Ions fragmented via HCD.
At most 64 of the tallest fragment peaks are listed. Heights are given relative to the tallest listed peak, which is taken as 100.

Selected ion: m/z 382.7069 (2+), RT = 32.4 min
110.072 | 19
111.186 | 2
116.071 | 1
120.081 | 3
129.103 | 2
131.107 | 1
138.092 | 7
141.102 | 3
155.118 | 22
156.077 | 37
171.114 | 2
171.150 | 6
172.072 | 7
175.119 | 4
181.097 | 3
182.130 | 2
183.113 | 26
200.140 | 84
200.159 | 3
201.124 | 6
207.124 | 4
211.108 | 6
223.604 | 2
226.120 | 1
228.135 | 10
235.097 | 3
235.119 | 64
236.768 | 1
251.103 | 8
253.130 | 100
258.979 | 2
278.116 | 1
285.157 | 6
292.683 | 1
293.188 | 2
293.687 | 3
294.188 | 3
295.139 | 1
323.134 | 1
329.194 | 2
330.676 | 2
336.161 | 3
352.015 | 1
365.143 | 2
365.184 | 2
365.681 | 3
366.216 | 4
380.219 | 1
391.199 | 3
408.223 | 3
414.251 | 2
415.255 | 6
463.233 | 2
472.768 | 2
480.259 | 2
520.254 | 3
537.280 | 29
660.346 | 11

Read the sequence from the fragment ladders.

The precursor appears at m/z 382.7069 with charge 2+; its neutral mass is 763.399 Da.

y ladder as read from the C-terminus, with water plus a proton (19.018) as the base:
y1 156.077: +137.059 = H
y2 253.130: +97.053 = P
y3 366.216: +113.086 = L/I
y4 480.259: +114.043 = N
y5 537.280: +57.021 = G
Whole peptide (MH+) minus the last y ion: 227.13 = possibly A + R, or L/I + N, or Q + V

b series (read from the N-terminus; start 1.007, a proton):
b2 228.135: +227.128 = possibly A + R, or L/I + N, or Q + V
b3 285.157: +57.022 = G

The steps fix (227.128 Da)GNLPH, where a mass stands for residues that they leave open. I and L are not distinguished.

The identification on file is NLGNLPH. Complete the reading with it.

The gap of 227.128 is NL, calculated 227.127.
Total: 763.398 Da calculated, 763.399 Da from the precursor.

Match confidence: fairly high
Annotation: imm H 110.072, y1 156.077, int LG 171.114, int GN 172.072, a2 200.140, b2-17 211.108, b2 228.135, y2-18 235.119, y2 253.130, b3 285.157, y3 366.216, y4-17 463.233, y4 480.259, y5-17 520.254, y5 537.280